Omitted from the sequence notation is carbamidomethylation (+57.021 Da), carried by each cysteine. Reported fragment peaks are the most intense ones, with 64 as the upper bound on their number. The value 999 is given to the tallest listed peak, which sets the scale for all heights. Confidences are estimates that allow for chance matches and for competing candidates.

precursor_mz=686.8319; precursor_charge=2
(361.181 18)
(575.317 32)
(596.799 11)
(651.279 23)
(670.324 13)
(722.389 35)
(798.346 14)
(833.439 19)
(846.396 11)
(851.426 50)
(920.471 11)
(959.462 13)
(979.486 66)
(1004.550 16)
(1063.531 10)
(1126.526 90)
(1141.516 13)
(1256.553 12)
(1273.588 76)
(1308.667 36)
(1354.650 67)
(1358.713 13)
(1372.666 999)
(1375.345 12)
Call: VFM[Oxidation]QEFK[hydroxyisobutyryl]EGR, probability 90%
PTMs: oxidation on M3 and hydroxyisobutyrylation on K7
Mass error: -0.0 ppm
Intensity explained: 26%
Backbone bonds with an ion: 8 of 9
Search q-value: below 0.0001
From protein: Actin-related protein 2/3 complex subunit 2 (Arpc2, Q9CVB6)
Location: 180-189
Observed mass: 1371.649 Da
Order not fixed by the main ion series: G9-R10
Peak identities:
(361.181 18) "y3+"
(575.317 32) "y4+"
(596.799 11) "n/a"
(651.279 23) "b5+"
(670.324 13) "n/a"
(722.389 35) "y5+"
(798.346 14) "b6+"
(833.439 19) "n/a"
(846.396 11) "n/a"
(851.426 50) "y6+"
(920.471 11) "n/a"
(959.462 13) "n/a"
(979.486 66) "y7+"
(1004.550 16) "n/a"
(1063.531 10) "n/a"
(1126.526 90) "y8+"
(1141.516 13) "b8+"
(1256.553 12) "y9-NH3+"
(1273.588 76) "y9+"
(1308.667 36) "n/a"
(1354.650 67) "n/a"
(1358.713 13) "n/a"
(1372.666 999) "n/a"
(1375.345 12) "n/a"

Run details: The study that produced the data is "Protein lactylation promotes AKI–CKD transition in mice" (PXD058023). Source species: Mus musculus. Conditions of this sample: material: kidney. The protein sample was treated with trypsin for digestion. The instrument in this experiment was timsTOF Pro. Processing: isotope clusters collapsed and converted to charge 1; other peaks left as measured.